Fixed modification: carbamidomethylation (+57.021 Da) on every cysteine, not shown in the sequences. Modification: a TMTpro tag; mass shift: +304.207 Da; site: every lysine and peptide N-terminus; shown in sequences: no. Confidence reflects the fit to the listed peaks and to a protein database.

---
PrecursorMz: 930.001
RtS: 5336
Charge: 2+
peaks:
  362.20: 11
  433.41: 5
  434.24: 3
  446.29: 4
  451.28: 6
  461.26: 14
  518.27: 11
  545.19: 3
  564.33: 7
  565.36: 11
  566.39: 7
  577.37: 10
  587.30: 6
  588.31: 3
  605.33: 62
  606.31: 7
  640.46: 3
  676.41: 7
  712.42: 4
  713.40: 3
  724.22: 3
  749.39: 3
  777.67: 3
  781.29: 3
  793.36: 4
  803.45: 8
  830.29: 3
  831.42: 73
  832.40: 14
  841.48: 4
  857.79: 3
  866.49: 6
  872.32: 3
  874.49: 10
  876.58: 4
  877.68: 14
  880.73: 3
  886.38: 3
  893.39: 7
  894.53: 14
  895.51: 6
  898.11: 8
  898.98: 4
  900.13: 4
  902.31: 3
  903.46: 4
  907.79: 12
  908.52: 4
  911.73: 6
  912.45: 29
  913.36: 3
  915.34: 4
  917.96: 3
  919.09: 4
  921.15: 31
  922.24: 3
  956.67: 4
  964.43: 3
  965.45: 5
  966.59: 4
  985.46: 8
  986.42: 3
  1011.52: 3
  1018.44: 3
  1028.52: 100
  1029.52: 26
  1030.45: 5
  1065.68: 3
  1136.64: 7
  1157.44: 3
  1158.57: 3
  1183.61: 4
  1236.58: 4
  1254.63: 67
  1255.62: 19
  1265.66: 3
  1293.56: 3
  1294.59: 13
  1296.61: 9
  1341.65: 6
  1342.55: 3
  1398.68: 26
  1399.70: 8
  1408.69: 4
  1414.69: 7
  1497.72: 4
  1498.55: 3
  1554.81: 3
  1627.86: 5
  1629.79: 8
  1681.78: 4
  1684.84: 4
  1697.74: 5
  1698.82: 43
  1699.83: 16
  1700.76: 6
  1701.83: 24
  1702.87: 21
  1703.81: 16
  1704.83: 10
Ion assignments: 362.20 [b1], 461.26 [b2], 518.27 [b3], 577.37 [a4], 605.33 [y5 or b4], 676.41 [y6], 749.39 [y15²⁺], 803.45 [a6], 831.42 [b6], 832.40 [b6 13C], 874.49 [y8], 921.15 [precursor-H2O²⁺], 985.46 [b8], 986.42 [b8 13C], 1011.52 [y10-NH3], 1028.52 [y10], 1029.52 [y10 13C], 1183.61 [b10], 1254.63 [y12], 1255.62 [y12 13C], 1341.65 [y13], 1342.55 [y13 13C], 1398.68 [y14], 1399.70 [y14 13C], 1497.72 [y15], 1498.55 [y15 13C], 1627.86 [b14], 1684.84 [b15]
Possible peptides:
1) GVGSPEPGPTAPYLGR, 99%
Modified residues: only the fixed ones
Molecular formula: C77[13C]7H132N20[15N]2O25
Calculated mass: 1857.9910 Da
From protein: Palmitoyltransferase ZDHHC5 (ZDHHC5, Q9C0B5)
Taxon: Homo sapiens
Order not fixed by the main ion series: P5-E6, P7-G8, P9-T10, A11-L14

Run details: Sampled organism(s): Homo sapiens. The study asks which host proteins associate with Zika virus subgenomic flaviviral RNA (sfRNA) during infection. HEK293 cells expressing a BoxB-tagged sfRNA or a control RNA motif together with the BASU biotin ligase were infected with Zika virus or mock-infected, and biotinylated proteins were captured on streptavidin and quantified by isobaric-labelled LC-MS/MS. enzyme=trypsin. The instrument in this experiment was Q Exactive HF; ions were fragmented by CID. MS2 resolution: low (0.5 m/z tolerance).